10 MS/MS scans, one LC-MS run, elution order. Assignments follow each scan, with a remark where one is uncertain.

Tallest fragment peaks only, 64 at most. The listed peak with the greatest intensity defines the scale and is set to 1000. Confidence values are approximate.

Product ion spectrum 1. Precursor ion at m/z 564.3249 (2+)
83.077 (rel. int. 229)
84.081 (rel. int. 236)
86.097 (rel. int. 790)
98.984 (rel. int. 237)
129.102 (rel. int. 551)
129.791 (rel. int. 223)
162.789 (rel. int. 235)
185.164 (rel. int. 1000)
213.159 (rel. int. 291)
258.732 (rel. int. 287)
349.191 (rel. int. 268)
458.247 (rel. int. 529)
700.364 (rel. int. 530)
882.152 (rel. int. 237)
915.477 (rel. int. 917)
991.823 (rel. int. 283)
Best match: VISKDVGANPK [60%]; other [40%]
Neutral mass: 1126.635 Da
Marked peaks:
mz,ion
84.081,immonium K-NH3
86.097,immonium L/I
129.102,y(1)-H2O
185.164,a(2)
213.159,b(2)
458.247,y(9)++
700.364,y(7)
915.477,y(9)

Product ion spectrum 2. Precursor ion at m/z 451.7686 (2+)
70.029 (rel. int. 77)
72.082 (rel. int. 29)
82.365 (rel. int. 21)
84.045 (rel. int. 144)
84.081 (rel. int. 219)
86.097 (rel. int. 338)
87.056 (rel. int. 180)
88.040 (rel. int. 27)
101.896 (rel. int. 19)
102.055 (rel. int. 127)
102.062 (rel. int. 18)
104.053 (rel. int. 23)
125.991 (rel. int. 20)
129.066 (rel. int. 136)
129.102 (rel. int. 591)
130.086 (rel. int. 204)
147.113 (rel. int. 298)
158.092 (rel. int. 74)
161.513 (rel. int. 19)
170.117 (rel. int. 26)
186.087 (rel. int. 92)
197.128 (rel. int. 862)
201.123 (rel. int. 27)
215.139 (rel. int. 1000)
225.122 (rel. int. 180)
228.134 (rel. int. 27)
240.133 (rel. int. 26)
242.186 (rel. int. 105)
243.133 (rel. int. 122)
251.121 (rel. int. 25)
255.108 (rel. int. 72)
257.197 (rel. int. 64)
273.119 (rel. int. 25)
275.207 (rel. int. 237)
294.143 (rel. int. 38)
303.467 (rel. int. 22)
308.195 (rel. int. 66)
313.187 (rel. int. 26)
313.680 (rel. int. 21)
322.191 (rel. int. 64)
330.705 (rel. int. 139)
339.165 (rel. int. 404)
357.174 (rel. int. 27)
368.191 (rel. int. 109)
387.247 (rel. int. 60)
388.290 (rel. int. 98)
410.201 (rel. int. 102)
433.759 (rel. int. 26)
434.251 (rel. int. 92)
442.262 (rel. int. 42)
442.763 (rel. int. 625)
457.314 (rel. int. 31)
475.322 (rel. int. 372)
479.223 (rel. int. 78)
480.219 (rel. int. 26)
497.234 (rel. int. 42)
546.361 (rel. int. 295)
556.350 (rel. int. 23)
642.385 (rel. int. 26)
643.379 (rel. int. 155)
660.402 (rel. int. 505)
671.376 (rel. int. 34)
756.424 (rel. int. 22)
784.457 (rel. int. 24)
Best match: EINASLKK [99%]
Modifications: none
Neutral mass: 901.523 Da
Marked peaks:
mz,ion
84.045,immonium E-H2O
84.081,immonium K-NH3
86.097,immonium L/I
87.056,immonium N
102.055,a(1)
129.102,y(1)-H2O
130.086,y(1)-NH3
147.113,y(1)
158.092,internal-NA-CO
186.087,internal-NA
201.123,internal-SL
215.139,a(2)
225.122,b(2)-H2O
228.134,internal-IN
242.186,internal-LK
243.133,b(2)
255.108,internal-NAS-H2O
257.197,y(2)-H2O
273.119,internal-NAS
275.207,y(2)
322.191,y(6)-NH3++
330.705,y(6)++
339.165,b(3)-H2O
357.174,b(3)
387.247,y(7)++
388.290,y(3)
410.201,b(4)-H2O
442.763,parent-H2O++
457.314,y(4)-H2O
475.322,y(4)
497.234,b(5)-H2O
546.361,y(5)
643.379,y(6)-NH3
660.402,y(6)
756.424,b(7)

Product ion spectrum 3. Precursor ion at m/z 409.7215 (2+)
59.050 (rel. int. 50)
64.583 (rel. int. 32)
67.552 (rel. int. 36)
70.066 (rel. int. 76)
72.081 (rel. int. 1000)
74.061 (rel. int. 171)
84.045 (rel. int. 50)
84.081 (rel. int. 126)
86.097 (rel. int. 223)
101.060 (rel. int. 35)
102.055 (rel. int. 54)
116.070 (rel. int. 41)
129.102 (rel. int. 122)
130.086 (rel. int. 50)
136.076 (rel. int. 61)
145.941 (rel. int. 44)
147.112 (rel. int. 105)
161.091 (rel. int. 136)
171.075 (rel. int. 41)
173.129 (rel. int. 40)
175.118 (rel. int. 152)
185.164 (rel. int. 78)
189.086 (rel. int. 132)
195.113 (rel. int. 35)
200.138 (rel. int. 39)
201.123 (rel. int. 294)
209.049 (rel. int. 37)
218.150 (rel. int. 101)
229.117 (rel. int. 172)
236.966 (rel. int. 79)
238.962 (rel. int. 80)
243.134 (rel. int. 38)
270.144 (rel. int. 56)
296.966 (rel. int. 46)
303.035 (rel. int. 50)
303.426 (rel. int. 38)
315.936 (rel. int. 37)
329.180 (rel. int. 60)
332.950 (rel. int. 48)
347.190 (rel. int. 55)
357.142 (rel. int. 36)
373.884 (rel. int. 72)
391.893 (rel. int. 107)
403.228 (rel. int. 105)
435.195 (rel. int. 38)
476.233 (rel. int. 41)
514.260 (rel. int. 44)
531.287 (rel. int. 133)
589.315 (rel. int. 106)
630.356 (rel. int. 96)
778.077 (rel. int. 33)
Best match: TSVQIDR [95%]
Modifications: none
Neutral mass: 817.428 Da
Marked peaks:
mz,ion
72.081,immonium V
74.061,a(1)
84.045,immonium Q-NH3
86.097,immonium L/I
161.091,a(2)
171.075,b(2)-H2O
175.118,y(1)
189.086,b(2)
201.123,internal-ID-CO
229.117,internal-ID
270.144,b(3)-H2O
403.228,y(3)
514.260,y(4)-NH3
531.287,y(4)
630.356,y(5)

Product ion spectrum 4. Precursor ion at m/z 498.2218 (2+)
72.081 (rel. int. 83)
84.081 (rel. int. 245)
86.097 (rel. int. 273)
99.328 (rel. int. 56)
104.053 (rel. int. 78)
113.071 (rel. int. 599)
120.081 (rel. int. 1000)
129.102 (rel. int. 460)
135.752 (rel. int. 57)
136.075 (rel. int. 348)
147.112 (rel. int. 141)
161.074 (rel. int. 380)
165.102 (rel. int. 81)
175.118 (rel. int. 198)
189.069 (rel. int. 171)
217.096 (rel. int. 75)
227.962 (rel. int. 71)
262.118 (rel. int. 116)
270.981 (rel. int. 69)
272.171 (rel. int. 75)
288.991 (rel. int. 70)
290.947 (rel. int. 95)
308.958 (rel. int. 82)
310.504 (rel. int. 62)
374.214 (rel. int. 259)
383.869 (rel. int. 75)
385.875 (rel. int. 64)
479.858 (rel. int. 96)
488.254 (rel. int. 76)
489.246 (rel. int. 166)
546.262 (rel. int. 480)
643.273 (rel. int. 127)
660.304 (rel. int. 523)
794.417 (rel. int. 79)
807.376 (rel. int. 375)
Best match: GMFNGDQAR [99%]
Modifications: none
Neutral mass: 994.429 Da
Marked peaks:
mz,ion
104.053,immonium M
120.081,immonium F
161.074,a(2)
175.118,y(1)
189.069,b(2)
262.118,internal-FN
374.214,y(3)
546.262,y(5)
643.273,y(6)-NH3
660.304,y(6)
807.376,y(7)

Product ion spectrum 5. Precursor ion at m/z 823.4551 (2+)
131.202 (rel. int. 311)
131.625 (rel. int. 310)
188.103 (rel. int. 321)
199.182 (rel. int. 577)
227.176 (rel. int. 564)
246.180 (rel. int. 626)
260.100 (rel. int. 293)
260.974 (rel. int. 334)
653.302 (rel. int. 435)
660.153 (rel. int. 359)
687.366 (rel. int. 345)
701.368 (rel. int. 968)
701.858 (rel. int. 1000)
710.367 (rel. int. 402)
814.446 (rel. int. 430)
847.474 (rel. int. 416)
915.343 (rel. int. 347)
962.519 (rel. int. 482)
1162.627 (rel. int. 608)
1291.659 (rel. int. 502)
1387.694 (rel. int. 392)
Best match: LLQESIDKSKEEVK [90%]
Modifications: none
Neutral mass: 1644.896 Da
Marked peaks:
mz,ion
199.182,a(2)
227.176,b(2)
246.180,y(2)
701.368,y(12)-H2O++
701.858,y(12)-NH3++
710.367,y(12)++
814.446,parent-H2O++
847.474,y(7)
962.519,y(8)
1162.627,y(10)
1291.659,y(11)

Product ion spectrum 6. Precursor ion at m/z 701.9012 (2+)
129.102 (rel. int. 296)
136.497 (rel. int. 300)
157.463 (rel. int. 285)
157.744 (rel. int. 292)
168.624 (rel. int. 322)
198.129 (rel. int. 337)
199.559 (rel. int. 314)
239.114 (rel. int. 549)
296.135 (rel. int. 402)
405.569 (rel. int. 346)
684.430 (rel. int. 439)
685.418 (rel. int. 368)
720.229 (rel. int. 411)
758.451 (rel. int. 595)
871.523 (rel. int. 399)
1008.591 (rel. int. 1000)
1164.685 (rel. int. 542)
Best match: THGVHLVAGSVAVR [90%]
Modifications: none
Neutral mass: 1401.788 Da
Marked peaks:
mz,ion
239.114,b(2)
296.135,b(3)
758.451,y(8)
871.523,y(9)
1008.591,y(10)
1164.685,y(12)

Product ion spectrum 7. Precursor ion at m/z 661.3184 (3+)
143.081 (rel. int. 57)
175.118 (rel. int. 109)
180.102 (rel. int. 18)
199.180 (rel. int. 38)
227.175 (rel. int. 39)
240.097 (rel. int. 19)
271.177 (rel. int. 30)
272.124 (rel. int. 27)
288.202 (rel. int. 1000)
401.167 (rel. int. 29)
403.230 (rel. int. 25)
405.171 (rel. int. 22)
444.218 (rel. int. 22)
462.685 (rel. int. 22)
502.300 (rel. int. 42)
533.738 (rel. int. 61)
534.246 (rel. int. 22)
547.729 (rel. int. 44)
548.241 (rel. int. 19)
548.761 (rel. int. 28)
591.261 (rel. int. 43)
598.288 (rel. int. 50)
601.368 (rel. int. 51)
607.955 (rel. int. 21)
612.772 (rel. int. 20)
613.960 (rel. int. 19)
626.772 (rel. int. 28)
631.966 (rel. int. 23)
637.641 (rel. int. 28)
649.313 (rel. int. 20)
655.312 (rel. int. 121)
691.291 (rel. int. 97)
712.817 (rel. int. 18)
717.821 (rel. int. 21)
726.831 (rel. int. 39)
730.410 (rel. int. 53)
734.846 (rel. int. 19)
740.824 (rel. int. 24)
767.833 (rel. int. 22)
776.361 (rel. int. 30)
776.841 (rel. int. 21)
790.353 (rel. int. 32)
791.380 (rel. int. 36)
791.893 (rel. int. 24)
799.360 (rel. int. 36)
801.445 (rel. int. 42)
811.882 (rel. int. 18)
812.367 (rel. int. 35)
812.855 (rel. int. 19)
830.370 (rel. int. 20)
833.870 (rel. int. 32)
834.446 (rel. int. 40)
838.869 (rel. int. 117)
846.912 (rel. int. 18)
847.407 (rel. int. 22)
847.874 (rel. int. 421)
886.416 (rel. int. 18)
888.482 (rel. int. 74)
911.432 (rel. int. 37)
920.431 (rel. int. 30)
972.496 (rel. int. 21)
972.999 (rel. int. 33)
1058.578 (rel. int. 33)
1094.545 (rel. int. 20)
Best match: FLDTC[Carbamidomethyl]QSIQTANEWLR [60%]; other [40%]
Neutral mass: 1980.933 Da
Marked peaks:
mz,ion
175.118,y(1)
271.177,y(2)-NH3
288.202,y(2)
655.312,parent-H2O+++

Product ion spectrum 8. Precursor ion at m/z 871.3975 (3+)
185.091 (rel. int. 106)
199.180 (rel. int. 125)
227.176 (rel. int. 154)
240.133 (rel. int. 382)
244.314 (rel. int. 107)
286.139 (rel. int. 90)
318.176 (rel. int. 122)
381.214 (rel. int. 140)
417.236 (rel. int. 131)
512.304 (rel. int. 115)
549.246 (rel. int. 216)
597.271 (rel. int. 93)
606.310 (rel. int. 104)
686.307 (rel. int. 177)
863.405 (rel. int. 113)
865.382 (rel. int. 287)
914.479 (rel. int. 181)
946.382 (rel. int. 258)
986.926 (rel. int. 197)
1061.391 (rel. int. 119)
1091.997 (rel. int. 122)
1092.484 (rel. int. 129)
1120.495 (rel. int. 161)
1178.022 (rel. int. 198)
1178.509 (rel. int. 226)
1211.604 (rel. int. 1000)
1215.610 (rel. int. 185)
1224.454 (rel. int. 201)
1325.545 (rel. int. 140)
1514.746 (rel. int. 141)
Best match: EKDGPLGSLFDKTYDEMHC[Carbamidomethyl]NQK [90%]
Modifications: carbamidomethylation on C19
Neutral mass: 2611.171 Da
Marked peaks:
mz,ion
240.133,b(2)-H2O
549.246,y(4)
686.307,y(5)
865.382,parent-H2O+++
946.382,y(7)
986.926,y(16)++
1091.997,y(18)++
1120.495,y(19)++
1178.022,y(20)++
1224.454,y(9)
1325.545,y(10)

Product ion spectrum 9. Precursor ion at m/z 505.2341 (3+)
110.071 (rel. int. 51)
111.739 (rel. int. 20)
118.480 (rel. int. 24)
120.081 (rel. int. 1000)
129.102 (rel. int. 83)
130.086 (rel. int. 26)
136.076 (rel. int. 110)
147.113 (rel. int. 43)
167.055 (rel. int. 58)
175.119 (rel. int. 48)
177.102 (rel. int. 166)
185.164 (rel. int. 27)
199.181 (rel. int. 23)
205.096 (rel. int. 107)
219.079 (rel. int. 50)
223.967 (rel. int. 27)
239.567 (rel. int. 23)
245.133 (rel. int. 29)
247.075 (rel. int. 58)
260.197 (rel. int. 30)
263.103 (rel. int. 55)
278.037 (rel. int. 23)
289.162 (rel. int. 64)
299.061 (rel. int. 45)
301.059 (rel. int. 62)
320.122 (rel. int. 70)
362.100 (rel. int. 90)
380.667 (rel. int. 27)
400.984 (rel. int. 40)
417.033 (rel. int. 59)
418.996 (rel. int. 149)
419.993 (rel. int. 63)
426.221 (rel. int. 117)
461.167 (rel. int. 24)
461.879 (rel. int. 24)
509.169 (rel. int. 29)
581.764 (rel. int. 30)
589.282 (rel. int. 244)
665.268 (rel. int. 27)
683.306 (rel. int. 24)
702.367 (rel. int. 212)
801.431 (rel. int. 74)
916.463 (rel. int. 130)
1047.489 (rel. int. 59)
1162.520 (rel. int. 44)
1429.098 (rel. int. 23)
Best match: FGFDMDVLYHNR [99%]
Modifications: none
Neutral mass: 1512.680 Da
Marked peaks:
mz,ion
110.071,immonium H
120.081,immonium F
136.076,immonium Y
175.119,y(1)
177.102,a(2)
205.096,b(2)
219.079,internal-DM-CO
247.075,internal-DM
263.103,internal-FD
289.162,y(2)
320.122,internal-GFD
362.100,internal-DMD
426.221,y(3)
461.167,internal-DMDV
509.169,internal-FDMD
581.764,y(9)++
589.282,y(4)
702.367,y(5)
801.431,y(6)
916.463,y(7)
1047.489,y(8)
1162.520,y(9)

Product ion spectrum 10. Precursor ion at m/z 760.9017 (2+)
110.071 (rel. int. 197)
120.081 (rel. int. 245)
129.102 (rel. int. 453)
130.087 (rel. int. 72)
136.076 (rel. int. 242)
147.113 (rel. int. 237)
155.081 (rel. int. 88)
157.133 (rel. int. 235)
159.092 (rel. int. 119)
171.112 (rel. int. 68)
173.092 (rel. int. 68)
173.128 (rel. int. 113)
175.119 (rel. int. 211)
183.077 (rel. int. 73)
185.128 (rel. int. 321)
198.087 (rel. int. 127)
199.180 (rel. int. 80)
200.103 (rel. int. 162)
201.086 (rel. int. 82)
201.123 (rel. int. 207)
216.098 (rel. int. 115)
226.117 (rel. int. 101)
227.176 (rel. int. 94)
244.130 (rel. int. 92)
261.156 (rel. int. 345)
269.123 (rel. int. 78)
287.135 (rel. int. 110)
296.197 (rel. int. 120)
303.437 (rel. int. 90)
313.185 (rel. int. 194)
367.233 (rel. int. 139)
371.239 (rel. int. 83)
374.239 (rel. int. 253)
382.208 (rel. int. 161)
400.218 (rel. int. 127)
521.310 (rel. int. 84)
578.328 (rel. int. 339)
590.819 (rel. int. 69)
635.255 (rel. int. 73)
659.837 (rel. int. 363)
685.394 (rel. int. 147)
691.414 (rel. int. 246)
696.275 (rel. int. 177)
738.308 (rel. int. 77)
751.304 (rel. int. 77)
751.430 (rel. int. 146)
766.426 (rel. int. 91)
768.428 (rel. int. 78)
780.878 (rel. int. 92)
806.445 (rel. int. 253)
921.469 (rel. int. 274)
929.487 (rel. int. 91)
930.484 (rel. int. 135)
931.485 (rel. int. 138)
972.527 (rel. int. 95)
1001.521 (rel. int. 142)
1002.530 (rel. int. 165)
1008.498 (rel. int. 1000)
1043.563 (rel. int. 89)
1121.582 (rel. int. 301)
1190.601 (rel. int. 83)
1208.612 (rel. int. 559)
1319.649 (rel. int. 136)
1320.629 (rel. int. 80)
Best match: LAQSLSDDLGFLNK [99%]
Modifications: none
Neutral mass: 1519.789 Da
Marked peaks:
mz,ion
120.081,immonium F
129.102,y(1)-H2O
130.087,y(1)-NH3
147.113,y(1)
157.133,a(2)
171.112,internal-LG
173.128,internal-SL-CO
185.128,b(2)
198.087,internal-QS-H2O
200.103,internal-AQ
201.123,internal-SL
216.098,internal-QS
244.130,y(2)-NH3
261.156,y(2)
269.123,internal-AQS-H2O
287.135,internal-AQS
313.185,b(3)
374.239,y(3)
382.208,b(4)-H2O
400.218,b(4)
521.310,y(4)
578.328,y(5)
659.837,y(12)-H2O++
691.414,y(6)
806.445,y(7)
921.469,y(8)
1008.498,y(9)
1121.582,y(10)
1190.601,y(11)-H2O
1208.612,y(11)
1319.649,y(12)-NH3

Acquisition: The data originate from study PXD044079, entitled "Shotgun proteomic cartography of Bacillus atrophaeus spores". organism=Bacillus atrophaeus ATCC 9372. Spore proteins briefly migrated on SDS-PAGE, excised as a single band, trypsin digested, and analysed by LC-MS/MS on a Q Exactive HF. The sample was digested using trypsin. Instrument: Q Exactive HF.